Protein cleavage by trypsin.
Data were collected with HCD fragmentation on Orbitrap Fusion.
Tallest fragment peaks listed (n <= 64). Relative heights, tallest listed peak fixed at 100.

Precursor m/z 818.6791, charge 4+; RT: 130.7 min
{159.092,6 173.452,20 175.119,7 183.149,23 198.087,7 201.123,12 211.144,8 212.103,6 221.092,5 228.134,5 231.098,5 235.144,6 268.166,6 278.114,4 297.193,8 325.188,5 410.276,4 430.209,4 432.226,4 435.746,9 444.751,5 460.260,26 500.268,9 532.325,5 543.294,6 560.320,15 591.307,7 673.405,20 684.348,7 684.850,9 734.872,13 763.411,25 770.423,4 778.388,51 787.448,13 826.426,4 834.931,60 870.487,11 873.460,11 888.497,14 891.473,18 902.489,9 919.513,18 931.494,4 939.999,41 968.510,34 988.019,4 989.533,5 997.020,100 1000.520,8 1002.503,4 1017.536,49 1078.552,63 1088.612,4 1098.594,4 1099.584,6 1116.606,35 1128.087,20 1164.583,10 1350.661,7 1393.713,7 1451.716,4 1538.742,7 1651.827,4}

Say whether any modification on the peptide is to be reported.
Modifications to report: none.

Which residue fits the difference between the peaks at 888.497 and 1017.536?
Delta = 129.039; match: glutamate (E) (residue mass 129.043).

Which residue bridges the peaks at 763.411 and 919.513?
The step is 156.102; arginine (R) has residue mass 156.101 and matches it.

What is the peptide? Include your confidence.
KGFNILNTEVYGGPILSTWFDRPLSFSGR (secure, 99%)

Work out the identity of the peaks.
159.092 immonium W
175.119 y1
183.149 internal-PI-CO
201.123 internal-LS
211.144 internal-PI
212.103 internal-GGP
221.092 internal-YG
228.134 internal-NI
231.098 internal-TE
268.166 internal-GPI
278.114 internal-YGG
325.188 internal-GGPI
430.209 b4-NH3
432.226 internal-GFNI
435.746 b8-H2O 2+
444.751 b8 2+
460.260 y8 2+
500.268 b9-H2O 2+
532.325 a5
543.294 b5-NH3
560.320 b5
591.307 y10 2+
673.405 b6
684.348 y11 2+
684.850 y11 2+ isotope
734.872 y12 2+
763.411 y7
770.423 b7-NH3
778.388 y13 2+
787.448 b7
834.931 y14 2+
870.487 b8-H2O
888.497 b8
891.473 y15 2+
902.489 b17 2+
919.513 y8
931.494 y16-NH3 2+
939.999 y16 2+
968.510 y17 2+
988.019 y18-H2O 2+
997.020 y18 2+
1000.520 b9-NH3
1017.536 b9
1078.552 y19 2+
1088.612 a10
1098.594 b10-H2O
1099.584 b10-NH3
1116.606 b10
1128.087 y20 2+
1164.583 y10-NH3
1350.661 y11-NH3
1393.713 b13
1451.716 y12-NH3
1538.742 y13-NH3
1651.827 y14-NH3